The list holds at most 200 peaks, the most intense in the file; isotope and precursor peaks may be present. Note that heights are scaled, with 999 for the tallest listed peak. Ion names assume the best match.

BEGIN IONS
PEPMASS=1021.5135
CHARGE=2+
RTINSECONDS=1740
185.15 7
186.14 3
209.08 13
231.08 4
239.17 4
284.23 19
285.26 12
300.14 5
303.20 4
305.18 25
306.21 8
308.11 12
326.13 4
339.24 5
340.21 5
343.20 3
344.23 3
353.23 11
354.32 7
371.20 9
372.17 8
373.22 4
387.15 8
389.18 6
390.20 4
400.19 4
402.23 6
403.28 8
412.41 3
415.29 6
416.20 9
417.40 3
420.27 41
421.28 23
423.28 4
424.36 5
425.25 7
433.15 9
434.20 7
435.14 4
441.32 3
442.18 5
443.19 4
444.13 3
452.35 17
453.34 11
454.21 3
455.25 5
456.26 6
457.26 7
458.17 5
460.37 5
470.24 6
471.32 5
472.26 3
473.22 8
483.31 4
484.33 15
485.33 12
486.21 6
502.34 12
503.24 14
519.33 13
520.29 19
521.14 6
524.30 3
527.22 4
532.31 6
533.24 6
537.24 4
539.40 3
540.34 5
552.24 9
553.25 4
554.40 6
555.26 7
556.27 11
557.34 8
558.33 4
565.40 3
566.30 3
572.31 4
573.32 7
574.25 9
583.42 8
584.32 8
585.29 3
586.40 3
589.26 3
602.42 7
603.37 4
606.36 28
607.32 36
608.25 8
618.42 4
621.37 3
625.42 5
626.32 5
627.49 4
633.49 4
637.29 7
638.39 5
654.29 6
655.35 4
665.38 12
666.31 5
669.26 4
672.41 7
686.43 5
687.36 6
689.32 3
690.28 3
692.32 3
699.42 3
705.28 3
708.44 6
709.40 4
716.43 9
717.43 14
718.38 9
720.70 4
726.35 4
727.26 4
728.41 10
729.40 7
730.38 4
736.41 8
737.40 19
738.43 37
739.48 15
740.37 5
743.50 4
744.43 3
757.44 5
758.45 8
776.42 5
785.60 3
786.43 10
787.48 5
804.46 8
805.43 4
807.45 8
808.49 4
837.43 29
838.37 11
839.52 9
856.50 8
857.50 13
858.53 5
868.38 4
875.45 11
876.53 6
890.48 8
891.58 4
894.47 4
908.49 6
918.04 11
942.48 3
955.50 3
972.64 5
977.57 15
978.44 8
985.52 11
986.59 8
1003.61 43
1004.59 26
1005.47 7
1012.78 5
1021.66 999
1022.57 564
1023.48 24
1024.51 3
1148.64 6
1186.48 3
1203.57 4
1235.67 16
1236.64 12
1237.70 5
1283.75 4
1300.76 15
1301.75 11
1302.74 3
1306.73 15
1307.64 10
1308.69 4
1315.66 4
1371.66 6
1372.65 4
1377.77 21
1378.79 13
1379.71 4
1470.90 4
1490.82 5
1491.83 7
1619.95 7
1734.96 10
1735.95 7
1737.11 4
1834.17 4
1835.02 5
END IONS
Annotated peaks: 1377.77 [y12]; 1235.67 [y10]; 1306.73 [y11]; 209.08 [b2]; 1378.79 [y12 13C]; 1236.64 [y10 13C]; 502.34 [y4]; 665.38 [b6]; 308.11 [b3]; 985.52 [y8]; 728.41 [y6]; 1307.64 [y11 13C]; 1734.96 [y15]; 552.24 [b5]; 736.41 [b7]; 807.45 [b8]; 856.50 [y7]; 986.59 [y8 13C]; 637.29 [a6]; 1735.95 [y15 13C]; 1619.95 [y14]; 708.44 [a7]; 1148.64 [y9]; 1490.82 [y13]; 666.31 [b6 13C]; 1012.78 [precursor-H2O²⁺]; 423.28 [b4]; 894.47 [b9]; 553.25 [b5 13C]; 808.49 [b8 13C]; 524.30 [a5]; 689.32 [y12²⁺]; 1186.48 [b11]
Call: AHVDELAASYEKPEEVVR (prob. 0.99)
Mods: none
Calculated mass: 2041.0116 Da
Precursor mass error: +0.4 ppm
Backbone bonds with an ion: 12 of 17
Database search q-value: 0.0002
Neutral mass: 2041.012 Da

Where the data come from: Experimental condition: organism: enrichment culture (Acetobacterium wieringae and Comamonas sp.); material: cells; medium: H2/bicarbonate minimal medium; treatment: no isoprene; time: 10 days. The proteins underwent trypsin digestion. For these measurements the instrument was Orbitrap Fusion Lumos and fragmentation was done by HCD. Fragment m/z values are accurate only to about 0.5.